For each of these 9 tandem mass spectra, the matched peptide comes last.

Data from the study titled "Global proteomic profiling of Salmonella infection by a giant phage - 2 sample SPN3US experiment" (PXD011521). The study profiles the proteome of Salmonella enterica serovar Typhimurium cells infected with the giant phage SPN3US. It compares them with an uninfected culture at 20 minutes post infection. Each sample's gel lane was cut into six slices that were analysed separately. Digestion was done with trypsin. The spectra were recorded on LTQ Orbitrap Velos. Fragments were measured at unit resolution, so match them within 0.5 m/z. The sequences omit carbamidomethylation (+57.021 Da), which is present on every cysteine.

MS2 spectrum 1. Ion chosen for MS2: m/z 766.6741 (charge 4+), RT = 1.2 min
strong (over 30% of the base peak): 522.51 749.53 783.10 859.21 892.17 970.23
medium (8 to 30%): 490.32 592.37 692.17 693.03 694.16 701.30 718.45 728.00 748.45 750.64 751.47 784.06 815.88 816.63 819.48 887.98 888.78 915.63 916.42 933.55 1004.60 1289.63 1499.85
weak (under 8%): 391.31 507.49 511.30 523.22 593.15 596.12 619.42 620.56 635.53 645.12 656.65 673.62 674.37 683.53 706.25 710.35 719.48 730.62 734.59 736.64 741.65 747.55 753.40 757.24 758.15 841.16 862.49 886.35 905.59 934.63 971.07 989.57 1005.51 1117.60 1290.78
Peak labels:
| m/z | ion |
|---|---|
| 507.49 | y10²⁺ |
| 656.65 | y13²⁺ |
| 734.59 | y15²⁺ |
| 522.51 | y16³⁺ |
| 887.98 | y18²⁺ |
| 592.37 | y18³⁺ |
| 673.62 | y20³⁺ |
| 749.53 | y23³⁺ |
| 859.21 | y26³⁺ |
| 892.17 | y27³⁺ |
| 915.63 | y28³⁺ |
| 391.31 | b4 |
| 490.32 | b5 |
| 619.42 | b6 |
| 718.45 | b7 |
| 819.48 | b8 |
| 989.57 | b10 |
| 1289.63 | b13 |
| 1499.85 | b15 |
| 783.10 | y16²⁺ or y24³⁺ |
| 719.48 | b7 13C |
| 1290.78 | b13 13C |
Proposed peptide: GVYAVEVTGLGDKPLPGVANIGTRPTVAGVR
P(correct): 0.99
Calculated mass: 3062.6877 Da; Backbone bonds with an ion: 13 of 30; Order taken from the database: G1-Y3, G9-L10, D12-K13, P14-L15, G17-V18, A19-I21, G22-R31

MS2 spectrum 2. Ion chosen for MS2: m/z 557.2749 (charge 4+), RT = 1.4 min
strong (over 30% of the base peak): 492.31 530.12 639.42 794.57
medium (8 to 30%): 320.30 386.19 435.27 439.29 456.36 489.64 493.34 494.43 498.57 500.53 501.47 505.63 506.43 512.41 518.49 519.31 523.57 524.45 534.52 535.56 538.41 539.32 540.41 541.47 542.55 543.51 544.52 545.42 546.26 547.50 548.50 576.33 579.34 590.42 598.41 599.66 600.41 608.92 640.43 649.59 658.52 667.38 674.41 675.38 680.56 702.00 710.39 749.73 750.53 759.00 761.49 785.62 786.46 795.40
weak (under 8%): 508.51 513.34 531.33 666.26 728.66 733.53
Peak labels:
| m/z | ion |
|---|---|
| 435.27 | y3 |
| 492.31 | y4 |
| 639.42 | y5 |
| 710.39 | y6 |
| 608.92 | b11²⁺ |
| 658.52 | b12²⁺ |
| 702.00 | b13²⁺ |
| 759.00 | b14²⁺ |
| 794.57 | b15²⁺ |
| 493.34 | y4 13C |
| 640.43 | y5 13C |
Proposed peptide: STLGHQYDNSLVSNAFGFLR
P(correct): 0.90
Calculated mass: 2225.0865 Da; Backbone bonds with an ion: 7 of 19; Order taken from the database: S1-L11, F18-R20

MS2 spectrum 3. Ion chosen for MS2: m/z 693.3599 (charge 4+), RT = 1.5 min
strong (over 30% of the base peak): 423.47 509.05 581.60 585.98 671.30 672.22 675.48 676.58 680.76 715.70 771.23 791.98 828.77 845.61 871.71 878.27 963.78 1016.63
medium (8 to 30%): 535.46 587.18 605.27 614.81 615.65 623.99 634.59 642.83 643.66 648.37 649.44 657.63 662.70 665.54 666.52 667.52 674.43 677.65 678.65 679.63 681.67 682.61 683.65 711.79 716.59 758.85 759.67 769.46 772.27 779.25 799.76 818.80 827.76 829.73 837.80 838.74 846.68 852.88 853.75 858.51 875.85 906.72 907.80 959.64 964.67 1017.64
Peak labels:
| m/z | ion |
|---|---|
| 535.46 | y5 |
| 634.59 | y6 |
| 845.61 | y9 |
| 423.47 | y9²⁺ |
| 959.64 | y11 |
| 1016.63 | y12 |
| 509.05 | y12²⁺ |
| 715.70 | y16²⁺ |
| 853.75 | y18²⁺ |
| 614.81 | b11²⁺ |
| 671.30 | b12²⁺ |
| 828.77 | b15²⁺ |
| 878.27 | b16²⁺ |
| 906.72 | b17²⁺ |
| 963.78 | b19²⁺ |
| 674.43 | y7-NH3 |
| 846.68 | y9 13C |
| 1017.64 | y12 13C |
Proposed peptide: VVDASHPLFVYLPCGVGGGPGGVAFGLK
P(correct): 0.90
Calculated mass: 2769.4312 Da; Backbone bonds with an ion: 9 of 27; Order taken from the database: V1-V10, P13-G15, P20-G22, A24-K28

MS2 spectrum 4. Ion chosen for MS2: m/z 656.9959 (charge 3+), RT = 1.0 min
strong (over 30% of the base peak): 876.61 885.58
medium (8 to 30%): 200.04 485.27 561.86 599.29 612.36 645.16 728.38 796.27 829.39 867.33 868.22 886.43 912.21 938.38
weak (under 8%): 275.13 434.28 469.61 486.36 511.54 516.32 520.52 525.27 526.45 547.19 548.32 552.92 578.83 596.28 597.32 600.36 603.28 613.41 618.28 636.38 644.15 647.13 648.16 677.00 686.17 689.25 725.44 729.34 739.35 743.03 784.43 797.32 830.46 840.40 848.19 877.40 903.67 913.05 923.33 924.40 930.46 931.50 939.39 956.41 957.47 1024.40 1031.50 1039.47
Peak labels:
| m/z | ion |
|---|---|
| 275.13 | y2 |
| 485.27 | y4 |
| 599.29 | y5 |
| 728.38 | y6 |
| 829.39 | y7 |
| 930.46 | y8 |
| 1031.50 | y9 |
| 516.32 | y9²⁺ |
| 885.58 | y17²⁺ |
| 200.04 | b2 |
| 525.27 | b5 |
| 596.28 | b6 |
| 725.44 | b7 |
| 796.27 | b8 |
| 867.33 | b9 |
| 434.28 | b9²⁺ |
| 938.38 | b10 |
| 1039.47 | b11 |
| 912.21 | b18²⁺ |
| 876.61 | y17-H2O²⁺ |
| 561.86 | b12-H2O²⁺ |
| 612.36 | b13-H2O²⁺ |
| 486.36 | y4 13C |
| 600.36 | y5 13C |
| 729.34 | y6 13C |
| 797.32 | b8 13C |
| 830.46 | y7 13C |
| 931.50 | y8 13C |
| 939.39 | b10 13C |
Proposed peptide: AQPDLAEAAATTTENPLQK
P(correct): 0.99
Calculated mass: 1967.9800 Da; Backbone bonds with an ion: 14 of 18; Order taken from the database: A1-Q2, P3-L5, P16-L17

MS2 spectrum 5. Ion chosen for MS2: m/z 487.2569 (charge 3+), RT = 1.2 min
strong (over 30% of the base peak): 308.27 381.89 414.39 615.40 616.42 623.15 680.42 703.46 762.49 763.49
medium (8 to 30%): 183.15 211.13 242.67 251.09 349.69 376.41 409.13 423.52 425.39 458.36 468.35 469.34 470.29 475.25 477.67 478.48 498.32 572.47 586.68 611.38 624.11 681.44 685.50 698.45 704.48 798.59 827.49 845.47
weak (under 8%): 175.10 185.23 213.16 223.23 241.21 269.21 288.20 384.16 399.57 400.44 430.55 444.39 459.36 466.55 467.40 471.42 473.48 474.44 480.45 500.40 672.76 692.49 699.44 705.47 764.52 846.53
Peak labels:
| m/z | ion |
|---|---|
| 615.40 | y5 |
| 308.27 | y5²⁺ |
| 762.49 | y6 |
| 381.89 | y6²⁺ |
| 425.39 | y7²⁺ |
| 185.23 | b2 |
| 498.32 | b5 |
| 611.38 | b6 |
| 698.45 | b7 |
| 349.69 | b7²⁺ |
| 845.47 | b8 |
| 423.52 | b8²⁺ |
| 500.40 | y4-H2O |
| 680.42 | b7-H2O |
| 827.49 | b8-H2O |
| 414.39 | b8-H2O²⁺ |
| 616.42 | y5 13C |
| 681.44 | b7-H2O 13C |
| 699.44 | b7 13C |
| 763.49 | y6 13C |
| 846.53 | b8 13C |
Proposed peptide: SPVVDISFPEIEK
P(correct): 0.90
Calculated mass: 1458.7606 Da; Backbone bonds with an ion: 5 of 12; Order taken from the database: S1-P2, V3-D5, P9-K13

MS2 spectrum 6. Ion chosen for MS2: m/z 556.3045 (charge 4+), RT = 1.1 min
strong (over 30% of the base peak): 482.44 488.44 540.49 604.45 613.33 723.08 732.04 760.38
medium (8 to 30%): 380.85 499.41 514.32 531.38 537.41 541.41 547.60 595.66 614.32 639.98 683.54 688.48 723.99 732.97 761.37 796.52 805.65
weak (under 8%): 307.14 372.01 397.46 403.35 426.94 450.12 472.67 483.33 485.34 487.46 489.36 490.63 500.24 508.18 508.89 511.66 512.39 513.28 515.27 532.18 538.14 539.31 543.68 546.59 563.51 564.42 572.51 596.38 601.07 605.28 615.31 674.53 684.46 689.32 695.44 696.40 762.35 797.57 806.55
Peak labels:
| m/z | ion |
|---|---|
| 540.49 | y11²⁺ |
| 604.45 | y12²⁺ |
| 639.98 | y13²⁺ |
| 683.54 | y14²⁺ |
| 732.04 | y15²⁺ |
| 488.44 | y15³⁺ |
| 805.65 | y16²⁺ |
| 537.41 | y16³⁺ |
| 514.32 | b5 |
| 613.33 | b6 |
| 760.38 | b7 |
| 380.85 | b7²⁺ |
| 796.52 | y16-H2O²⁺ |
| 515.27 | b5 13C |
| 614.32 | b6 13C |
| 761.37 | b7 13C |
Proposed peptide: KLNSAVFPSAQGGPLMHVIAGK
P(correct): 0.90
Calculated mass: 2221.2041 Da; Backbone bonds with an ion: 7 of 21; Order taken from the database: K1-A5, G12-K22

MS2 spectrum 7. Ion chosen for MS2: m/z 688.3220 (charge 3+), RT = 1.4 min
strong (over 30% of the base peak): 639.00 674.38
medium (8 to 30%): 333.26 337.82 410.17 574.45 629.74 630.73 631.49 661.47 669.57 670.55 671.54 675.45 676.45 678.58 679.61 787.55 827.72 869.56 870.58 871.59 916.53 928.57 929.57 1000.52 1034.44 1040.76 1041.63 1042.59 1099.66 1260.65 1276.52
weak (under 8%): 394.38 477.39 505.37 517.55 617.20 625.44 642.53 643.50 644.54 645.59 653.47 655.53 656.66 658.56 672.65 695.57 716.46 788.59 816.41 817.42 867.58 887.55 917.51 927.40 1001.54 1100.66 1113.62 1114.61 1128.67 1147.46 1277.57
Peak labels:
| m/z | ion |
|---|---|
| 674.38 | y6 |
| 337.82 | y6²⁺ |
| 787.55 | y7 |
| 394.38 | y7²⁺ |
| 916.53 | y8 |
| 653.47 | y11²⁺ |
| 827.72 | y14²⁺ |
| 410.17 | b4 |
| 887.55 | b8 |
| 1034.44 | b9 |
| 1147.46 | b10 |
| 574.45 | b10²⁺ |
| 1276.52 | b11 |
| 639.00 | b11²⁺ |
| 675.45 | y6 13C |
| 788.59 | y7 13C |
| 917.51 | y8 13C |
| 1277.57 | b11 13C |
Proposed peptide: (pyro)-QGLQSCTEFLELPEATEK
P(correct): 0.90
Calculated mass: 2061.9565 Da; Backbone bonds with an ion: 7 of 17; Order taken from the database: Q1-Q4, S5-T7, P13-K18

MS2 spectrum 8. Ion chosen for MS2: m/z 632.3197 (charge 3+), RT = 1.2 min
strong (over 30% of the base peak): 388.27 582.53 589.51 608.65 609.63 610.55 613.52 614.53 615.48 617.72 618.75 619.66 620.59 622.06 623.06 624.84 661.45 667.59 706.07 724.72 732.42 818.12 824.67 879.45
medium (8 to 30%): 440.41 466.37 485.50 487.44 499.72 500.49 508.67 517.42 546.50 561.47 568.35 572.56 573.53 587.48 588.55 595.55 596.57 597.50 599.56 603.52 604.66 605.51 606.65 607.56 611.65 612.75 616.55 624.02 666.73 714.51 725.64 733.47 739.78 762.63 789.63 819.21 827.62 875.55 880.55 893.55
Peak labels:
| m/z | ion |
|---|---|
| 546.50 | y5 |
| 661.45 | y6 |
| 732.42 | y7 |
| 879.45 | y8 |
| 440.41 | y8²⁺ |
| 827.62 | y15²⁺ |
| 582.53 | b10²⁺ |
| 818.12 | b15²⁺ |
| 733.47 | y7 13C |
| 880.55 | y8 13C |
Proposed peptide: KLTATLEQMFADEGVNK
P(correct): 0.90
Calculated mass: 1893.9506 Da; Backbone bonds with an ion: 6 of 16; Order taken from the database: K1-L2, T3-M9, E13-V15, N16-K17

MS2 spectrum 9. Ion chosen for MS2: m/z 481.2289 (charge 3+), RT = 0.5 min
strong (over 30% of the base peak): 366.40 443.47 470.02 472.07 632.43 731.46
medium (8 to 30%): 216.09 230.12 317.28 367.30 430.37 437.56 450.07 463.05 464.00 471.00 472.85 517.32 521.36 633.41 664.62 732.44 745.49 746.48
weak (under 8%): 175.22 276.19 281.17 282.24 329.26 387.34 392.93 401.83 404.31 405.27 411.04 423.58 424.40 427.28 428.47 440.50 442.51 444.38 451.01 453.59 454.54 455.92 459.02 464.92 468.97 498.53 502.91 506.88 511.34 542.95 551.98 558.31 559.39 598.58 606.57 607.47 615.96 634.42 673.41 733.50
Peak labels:
| m/z | ion |
|---|---|
| 175.22 | y1 |
| 317.28 | y3 |
| 430.37 | y4 |
| 559.39 | y5 |
| 673.41 | y6 |
| 615.96 | y10²⁺ |
| 664.62 | y11²⁺ |
| 443.47 | y11³⁺ |
Proposed peptide: NPQEHYNELAAR
P(correct): 0.90
Calculated mass: 1440.6746 Da; Backbone bonds with an ion: 7 of 11; Order taken from the database: Q3-Y6